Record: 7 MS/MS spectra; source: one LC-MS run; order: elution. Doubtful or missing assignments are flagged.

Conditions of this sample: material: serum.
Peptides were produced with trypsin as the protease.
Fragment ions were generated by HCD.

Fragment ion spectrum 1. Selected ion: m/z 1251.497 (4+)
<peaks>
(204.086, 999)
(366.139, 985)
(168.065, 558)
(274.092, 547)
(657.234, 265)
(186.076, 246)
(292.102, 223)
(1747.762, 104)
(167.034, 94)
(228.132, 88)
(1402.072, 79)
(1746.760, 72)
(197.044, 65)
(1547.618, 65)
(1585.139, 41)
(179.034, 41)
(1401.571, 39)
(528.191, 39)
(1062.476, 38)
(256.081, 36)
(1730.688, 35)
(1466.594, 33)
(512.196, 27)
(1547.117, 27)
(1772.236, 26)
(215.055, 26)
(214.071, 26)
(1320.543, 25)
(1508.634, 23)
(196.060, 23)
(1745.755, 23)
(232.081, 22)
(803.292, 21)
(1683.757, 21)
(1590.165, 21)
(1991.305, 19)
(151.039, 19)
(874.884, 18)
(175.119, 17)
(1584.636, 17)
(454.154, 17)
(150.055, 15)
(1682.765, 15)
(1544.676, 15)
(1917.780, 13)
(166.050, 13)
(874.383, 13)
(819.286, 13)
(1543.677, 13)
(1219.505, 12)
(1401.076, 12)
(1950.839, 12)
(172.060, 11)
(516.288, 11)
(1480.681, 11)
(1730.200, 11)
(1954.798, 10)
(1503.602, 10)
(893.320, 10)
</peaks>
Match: no confident match

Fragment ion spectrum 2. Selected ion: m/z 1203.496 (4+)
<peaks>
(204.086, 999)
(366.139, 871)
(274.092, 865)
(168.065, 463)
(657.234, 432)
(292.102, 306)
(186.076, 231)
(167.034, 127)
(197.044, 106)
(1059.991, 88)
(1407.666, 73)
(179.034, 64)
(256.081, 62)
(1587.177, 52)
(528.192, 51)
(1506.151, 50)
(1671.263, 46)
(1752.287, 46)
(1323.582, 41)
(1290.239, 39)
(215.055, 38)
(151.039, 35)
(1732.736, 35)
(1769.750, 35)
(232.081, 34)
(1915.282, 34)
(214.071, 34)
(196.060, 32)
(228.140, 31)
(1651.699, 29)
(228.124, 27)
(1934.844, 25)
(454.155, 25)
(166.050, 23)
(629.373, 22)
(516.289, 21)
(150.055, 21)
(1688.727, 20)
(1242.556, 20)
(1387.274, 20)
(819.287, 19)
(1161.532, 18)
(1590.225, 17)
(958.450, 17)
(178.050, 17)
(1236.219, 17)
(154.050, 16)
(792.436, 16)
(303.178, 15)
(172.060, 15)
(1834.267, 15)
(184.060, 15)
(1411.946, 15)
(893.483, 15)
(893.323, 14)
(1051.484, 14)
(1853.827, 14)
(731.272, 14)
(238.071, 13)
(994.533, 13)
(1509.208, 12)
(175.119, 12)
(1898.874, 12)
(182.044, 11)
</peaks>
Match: QDQC(cam)IYNTTYLNVQR, glycosylated (about 2895 Da of glycan, composition uncertain) - 90%
Ion assignments:
168.07  oxonium HexNAc-2H2O
175.12  y1
186.08  oxonium HexNAc-H2O
204.09  oxonium HexNAc
274.09  oxonium NeuAc-H2O
292.10  oxonium NeuAc
303.18  y2
366.14  oxonium HexHexNAc
516.29  y4
528.19  oxonium Hex2HexNAc
629.37  y5
657.23  oxonium HexHexNAcNeuAc
792.44  y6
893.48  y7
958.45  Y0 2+
994.53  y8
1059.99  Y1 2+
1161.53  Y2 2+
1242.56  Y3 2+
1323.58  Y4 2+

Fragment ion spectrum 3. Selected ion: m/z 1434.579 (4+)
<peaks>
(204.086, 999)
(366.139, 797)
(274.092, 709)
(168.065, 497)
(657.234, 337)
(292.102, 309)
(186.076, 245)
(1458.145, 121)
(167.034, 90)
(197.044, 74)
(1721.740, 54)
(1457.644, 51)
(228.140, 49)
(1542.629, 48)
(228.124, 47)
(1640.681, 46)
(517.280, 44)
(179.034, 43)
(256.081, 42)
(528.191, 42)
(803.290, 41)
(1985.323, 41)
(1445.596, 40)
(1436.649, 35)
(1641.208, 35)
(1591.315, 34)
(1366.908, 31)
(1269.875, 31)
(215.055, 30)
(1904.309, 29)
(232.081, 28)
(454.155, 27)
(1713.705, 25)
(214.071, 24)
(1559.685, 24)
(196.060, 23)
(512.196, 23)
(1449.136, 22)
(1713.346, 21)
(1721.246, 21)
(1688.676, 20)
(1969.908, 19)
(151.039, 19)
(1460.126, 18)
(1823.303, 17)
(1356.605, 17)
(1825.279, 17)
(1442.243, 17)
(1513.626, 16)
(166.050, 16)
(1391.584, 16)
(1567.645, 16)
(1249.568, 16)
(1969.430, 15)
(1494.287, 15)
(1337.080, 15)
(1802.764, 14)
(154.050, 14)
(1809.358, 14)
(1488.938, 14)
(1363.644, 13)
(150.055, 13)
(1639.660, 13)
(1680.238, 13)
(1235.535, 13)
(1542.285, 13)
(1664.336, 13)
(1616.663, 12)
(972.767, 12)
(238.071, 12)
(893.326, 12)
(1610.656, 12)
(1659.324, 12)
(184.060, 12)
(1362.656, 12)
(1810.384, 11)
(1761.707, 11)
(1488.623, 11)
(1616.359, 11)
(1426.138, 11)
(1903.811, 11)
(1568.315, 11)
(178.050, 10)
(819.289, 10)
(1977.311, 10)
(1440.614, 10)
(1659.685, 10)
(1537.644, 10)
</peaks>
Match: no peptide assigned

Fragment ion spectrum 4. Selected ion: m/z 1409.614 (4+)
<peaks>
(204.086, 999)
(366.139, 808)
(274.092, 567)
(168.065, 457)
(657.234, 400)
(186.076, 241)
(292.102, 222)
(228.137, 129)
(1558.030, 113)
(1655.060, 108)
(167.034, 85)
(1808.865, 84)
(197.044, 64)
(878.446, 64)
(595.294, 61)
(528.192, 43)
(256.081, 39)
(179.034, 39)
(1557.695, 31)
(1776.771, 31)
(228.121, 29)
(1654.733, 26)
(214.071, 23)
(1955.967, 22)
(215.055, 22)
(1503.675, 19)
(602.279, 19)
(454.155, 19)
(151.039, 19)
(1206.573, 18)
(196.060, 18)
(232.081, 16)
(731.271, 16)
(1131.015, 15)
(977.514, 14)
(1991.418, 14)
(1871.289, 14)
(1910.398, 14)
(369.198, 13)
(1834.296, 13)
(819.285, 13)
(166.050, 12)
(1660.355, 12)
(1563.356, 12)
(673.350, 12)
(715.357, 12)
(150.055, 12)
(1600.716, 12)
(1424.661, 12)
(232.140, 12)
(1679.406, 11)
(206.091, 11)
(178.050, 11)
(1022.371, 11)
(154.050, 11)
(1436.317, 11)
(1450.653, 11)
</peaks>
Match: not identified

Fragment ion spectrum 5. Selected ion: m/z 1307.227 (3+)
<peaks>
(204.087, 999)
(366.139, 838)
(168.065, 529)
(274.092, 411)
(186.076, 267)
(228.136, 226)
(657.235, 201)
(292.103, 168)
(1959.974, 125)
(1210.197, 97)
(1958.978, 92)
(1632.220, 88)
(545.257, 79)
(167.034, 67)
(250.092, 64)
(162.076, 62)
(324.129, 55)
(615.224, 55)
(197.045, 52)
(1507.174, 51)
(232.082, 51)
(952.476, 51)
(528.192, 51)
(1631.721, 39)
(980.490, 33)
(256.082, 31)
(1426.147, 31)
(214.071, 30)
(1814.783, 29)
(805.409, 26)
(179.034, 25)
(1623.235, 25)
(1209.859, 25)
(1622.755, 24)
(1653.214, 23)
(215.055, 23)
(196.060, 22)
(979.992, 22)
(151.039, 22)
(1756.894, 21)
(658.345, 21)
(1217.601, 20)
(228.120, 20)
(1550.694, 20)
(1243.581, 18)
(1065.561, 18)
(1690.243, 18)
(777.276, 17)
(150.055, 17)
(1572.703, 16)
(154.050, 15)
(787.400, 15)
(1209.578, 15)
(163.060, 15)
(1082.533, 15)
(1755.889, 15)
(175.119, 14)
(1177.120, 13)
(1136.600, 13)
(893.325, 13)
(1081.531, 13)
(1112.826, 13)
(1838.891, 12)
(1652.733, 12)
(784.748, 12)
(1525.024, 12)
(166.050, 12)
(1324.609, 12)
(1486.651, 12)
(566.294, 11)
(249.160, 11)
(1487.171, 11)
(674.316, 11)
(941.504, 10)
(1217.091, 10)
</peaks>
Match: YLGN(HexNAc3Hex6NeuAc2)ATAIFFLPDEGK - 90%
Theoretical neutral mass: 3918.6338 Da | Explained intensity: 72%
Ion assignments:
168.07  oxonium HexNAc-2H2O
186.08  oxonium HexNAc-H2O
204.09  oxonium HexNAc
249.16  a2
274.09  oxonium NeuAc-H2O
292.10  oxonium NeuAc
366.14  oxonium HexHexNAc
528.19  oxonium Hex2HexNAc
545.26  y5
657.24  oxonium HexHexNAcNeuAc
658.35  y6
674.32  b7-NH3
787.40  b8-NH3
805.41  y7
952.48  y8
979.99  Y1 2+
980.49  Y1 2+ 13C
1065.56  y9
1081.53  b10-NH3
1082.53  b10-NH3 13C
1136.60  y10
1243.58  Y4 2+
1324.61  Y5 2+
1755.89  Y0
1756.89  Y0 13C
1958.98  Y1
1959.97  Y1 13C

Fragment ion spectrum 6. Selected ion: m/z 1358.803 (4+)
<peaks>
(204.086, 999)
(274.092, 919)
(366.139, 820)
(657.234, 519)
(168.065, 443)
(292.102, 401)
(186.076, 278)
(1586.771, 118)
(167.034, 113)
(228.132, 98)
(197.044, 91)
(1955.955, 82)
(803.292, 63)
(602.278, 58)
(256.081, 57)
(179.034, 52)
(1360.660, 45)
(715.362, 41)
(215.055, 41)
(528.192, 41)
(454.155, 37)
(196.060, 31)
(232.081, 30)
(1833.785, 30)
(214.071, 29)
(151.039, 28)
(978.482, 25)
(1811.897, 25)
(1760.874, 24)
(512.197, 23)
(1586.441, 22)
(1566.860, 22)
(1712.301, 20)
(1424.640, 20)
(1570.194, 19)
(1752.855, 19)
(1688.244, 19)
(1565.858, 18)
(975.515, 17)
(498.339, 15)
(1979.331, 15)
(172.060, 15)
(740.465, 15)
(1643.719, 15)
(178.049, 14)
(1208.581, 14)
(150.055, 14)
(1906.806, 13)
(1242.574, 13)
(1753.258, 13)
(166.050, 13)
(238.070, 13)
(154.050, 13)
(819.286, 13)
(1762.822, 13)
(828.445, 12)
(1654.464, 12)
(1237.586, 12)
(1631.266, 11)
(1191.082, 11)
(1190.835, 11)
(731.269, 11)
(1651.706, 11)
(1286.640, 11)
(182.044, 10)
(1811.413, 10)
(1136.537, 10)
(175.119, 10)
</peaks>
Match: YTGNASALFILPDQDK with an N-glycan of about 3679 Da, composition not settled - 90%
Ion assignments:
168.07  oxonium HexNAc-2H2O
186.08  oxonium HexNAc-H2O
204.09  oxonium HexNAc
274.09  oxonium NeuAc-H2O
292.10  oxonium NeuAc
366.14  oxonium HexHexNAc
528.19  oxonium Hex2HexNAc
602.28  y5
657.23  oxonium HexHexNAcNeuAc
715.36  y6
828.45  y7
975.52  y8
978.48  Y1 2+
1752.86  Y0
1955.96  Y1

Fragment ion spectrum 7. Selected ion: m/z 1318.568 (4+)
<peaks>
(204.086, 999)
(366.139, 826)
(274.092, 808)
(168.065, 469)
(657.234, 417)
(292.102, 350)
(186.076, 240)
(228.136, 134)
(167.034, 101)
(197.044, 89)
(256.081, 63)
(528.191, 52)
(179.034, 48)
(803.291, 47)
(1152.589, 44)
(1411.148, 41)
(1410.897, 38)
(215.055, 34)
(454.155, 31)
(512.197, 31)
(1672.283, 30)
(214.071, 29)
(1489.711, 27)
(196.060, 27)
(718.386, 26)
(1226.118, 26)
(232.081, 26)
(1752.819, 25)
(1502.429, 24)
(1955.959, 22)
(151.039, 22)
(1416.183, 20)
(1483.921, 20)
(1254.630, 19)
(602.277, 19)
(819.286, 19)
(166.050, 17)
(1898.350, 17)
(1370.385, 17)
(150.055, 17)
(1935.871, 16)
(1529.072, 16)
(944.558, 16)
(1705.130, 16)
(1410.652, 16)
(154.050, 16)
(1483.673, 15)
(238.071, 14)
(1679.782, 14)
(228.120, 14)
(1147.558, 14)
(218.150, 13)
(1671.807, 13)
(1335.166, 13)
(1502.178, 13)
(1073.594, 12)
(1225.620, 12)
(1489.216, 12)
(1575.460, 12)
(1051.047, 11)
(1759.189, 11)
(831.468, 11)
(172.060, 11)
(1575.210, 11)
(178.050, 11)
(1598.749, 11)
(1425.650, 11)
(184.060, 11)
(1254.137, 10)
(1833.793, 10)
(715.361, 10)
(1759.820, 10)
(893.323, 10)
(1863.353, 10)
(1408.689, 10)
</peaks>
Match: VLSNNSDANLELINTWVAK with an N-glycan of about 3170 Da, composition not settled - 90%
Ion assignments:
168.07  oxonium HexNAc-2H2O
186.08  oxonium HexNAc-H2O
204.09  oxonium HexNAc
218.15  y2
228.14  NL internal
274.09  oxonium NeuAc-H2O
292.10  oxonium NeuAc
366.14  oxonium HexHexNAc
512.20  oxonium HexHexNAcFuc
528.19  oxonium Hex2HexNAc
657.23  oxonium HexHexNAcNeuAc
718.39  y6
831.47  y7
944.56  y8
1051.05  Y0 2+
1073.59  y9
1152.59  Y1 2+
1225.62  Y1+Fuc 2+
1226.12  Y1+Fuc 2+ 13C
1254.14  Y2 2+
1254.63  Y2 2+ 13C
1335.17  Y3 2+
1416.18  Y4 2+